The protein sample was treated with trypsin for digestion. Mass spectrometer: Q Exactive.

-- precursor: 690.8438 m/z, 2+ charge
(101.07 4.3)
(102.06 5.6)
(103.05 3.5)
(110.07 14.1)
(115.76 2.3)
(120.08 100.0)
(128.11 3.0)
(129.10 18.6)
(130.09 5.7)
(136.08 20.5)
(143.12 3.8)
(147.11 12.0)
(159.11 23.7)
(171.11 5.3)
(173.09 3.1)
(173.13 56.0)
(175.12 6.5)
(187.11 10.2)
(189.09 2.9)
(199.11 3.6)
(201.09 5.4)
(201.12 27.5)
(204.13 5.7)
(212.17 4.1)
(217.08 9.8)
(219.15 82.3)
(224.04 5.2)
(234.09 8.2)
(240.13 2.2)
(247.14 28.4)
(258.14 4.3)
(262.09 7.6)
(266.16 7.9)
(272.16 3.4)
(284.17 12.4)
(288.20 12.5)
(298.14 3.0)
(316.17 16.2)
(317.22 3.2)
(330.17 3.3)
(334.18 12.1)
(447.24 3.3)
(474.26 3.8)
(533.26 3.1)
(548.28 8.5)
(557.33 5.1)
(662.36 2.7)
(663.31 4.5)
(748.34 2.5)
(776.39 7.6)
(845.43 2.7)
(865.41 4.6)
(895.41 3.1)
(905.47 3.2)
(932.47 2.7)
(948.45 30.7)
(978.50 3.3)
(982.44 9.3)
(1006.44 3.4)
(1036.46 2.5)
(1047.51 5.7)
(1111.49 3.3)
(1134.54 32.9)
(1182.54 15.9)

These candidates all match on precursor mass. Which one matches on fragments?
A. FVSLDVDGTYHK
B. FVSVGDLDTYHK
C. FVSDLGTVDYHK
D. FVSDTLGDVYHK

Option B. The counts of b and y ions that match are 9 for A, 11 for B, 8 for C and 8 for D.

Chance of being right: 99%
Interpreted peaks:
120.08,F immonium
219.15,a2
1134.54,y10
948.45,y8
247.14,b2
159.11,internal-VS-CO
136.08,Y immonium
129.10,y1-H2O
316.17,b3-H2O
110.07,H immonium
284.17,y2
334.18,b3
147.11,y1
187.11,internal-VS
217.08,internal-DT
548.28,y4
266.16,y2-H2O
776.39,y6
1047.51,y9
130.09,y1-NH3
663.31,y5
447.24,y3
330.17,internal-LDT
189.09,internal-DT-CO